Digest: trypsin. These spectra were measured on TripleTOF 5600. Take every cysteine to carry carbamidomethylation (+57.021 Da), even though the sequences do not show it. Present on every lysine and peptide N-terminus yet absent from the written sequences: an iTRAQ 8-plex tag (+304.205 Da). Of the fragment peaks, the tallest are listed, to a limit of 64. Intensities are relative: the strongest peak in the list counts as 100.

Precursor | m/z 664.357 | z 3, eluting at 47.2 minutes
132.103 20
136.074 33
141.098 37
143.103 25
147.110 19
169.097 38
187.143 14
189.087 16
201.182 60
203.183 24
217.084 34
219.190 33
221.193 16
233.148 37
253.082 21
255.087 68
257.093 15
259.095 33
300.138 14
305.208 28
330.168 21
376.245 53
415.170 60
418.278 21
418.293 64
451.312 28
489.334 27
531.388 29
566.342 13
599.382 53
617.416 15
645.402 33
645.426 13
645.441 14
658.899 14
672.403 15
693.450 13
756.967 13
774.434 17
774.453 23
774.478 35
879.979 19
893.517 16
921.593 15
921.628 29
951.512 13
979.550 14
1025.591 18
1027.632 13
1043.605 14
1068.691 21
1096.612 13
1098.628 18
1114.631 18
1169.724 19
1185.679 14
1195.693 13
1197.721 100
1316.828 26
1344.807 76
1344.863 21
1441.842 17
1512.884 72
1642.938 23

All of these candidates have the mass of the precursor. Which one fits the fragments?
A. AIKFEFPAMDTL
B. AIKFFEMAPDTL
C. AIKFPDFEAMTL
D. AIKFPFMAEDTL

The answer is A, AIKFEFPAMDTL.

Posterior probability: 99%
Fragment matches: 132.103 y1; 233.148 y2; 376.245 b1; 489.334 b2; 921.628 b3; 1068.691 b4; 1197.721 b5; 599.382 b5 2+; 1344.807 b6; 1441.842 b7; 1512.884 b8; 756.967 b8 2+; 879.979 b10 2+; 330.168 y3-H2O; 300.138 PAM internal; 305.208 cleaved tag